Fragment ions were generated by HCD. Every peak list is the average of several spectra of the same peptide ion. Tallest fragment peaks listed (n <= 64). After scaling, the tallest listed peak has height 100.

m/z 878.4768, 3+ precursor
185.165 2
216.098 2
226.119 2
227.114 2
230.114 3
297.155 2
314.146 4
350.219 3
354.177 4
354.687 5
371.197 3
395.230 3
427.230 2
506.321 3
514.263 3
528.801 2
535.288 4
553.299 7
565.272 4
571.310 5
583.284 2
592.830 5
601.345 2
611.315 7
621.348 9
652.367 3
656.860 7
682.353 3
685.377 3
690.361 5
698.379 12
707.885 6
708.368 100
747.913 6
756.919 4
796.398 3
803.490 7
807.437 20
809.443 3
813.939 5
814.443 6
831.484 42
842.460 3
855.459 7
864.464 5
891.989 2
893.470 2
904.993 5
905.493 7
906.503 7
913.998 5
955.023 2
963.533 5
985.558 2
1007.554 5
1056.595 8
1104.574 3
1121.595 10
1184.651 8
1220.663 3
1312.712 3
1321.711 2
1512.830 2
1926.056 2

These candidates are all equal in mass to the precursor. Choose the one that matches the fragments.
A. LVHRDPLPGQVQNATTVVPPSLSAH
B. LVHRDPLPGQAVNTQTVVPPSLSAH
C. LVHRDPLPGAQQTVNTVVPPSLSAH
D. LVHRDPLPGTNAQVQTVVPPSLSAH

Select C (LVHRDPLPGAQQTVNTVVPPSLSAH).

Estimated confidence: very strong
Fragment matches: {"a(2)": 185.165, "int NT": 216.098, "int PGA": 226.119, "y(2)": 227.114, "int QT": 230.114, "y(6)-H2O++": 297.155, "y(3)": 314.146, "b(3)": 350.219, "int PGAQ": 354.177, "y(7)++": 354.687, "int PPSL": 395.230, "y(4)": 427.230, "b(4)": 506.321, "y(5)": 514.263, "b(10)++": 528.801, "int PPSLSA": 553.299, "int PGAQQT": 583.284, "b(11)++": 592.830, "y(6)": 611.315, "b(5)": 621.348, "b(12)++": 656.860, "y(7)-H2O": 690.361, "b(13)-H2O++": 698.379, "y(7)": 708.368, "b(14)-H2O++": 747.913, "b(14)++": 756.919, "a(7)": 803.490, "y(8)": 807.437, "b(15)++": 813.939, "b(15)++ M+1": 814.443, "b(7)": 831.484, "b(16)-H2O++": 855.459, "b(16)++": 864.464, "b(17)-H2O++": 904.993, "b(17)-NH3++": 905.493, "y(9)": 906.503, "b(17)++": 913.998, "b(18)-NH3++": 955.023, "b(18)++": 963.533, "b(9)": 985.558, "y(10)": 1007.554, "b(10)": 1056.595, "y(11)-NH3": 1104.574, "y(11)": 1121.595, "b(11)": 1184.651, "y(12)": 1220.663, "b(12)": 1312.712, "y(13)": 1321.711, "b(14)": 1512.830, "b(18)": 1926.056}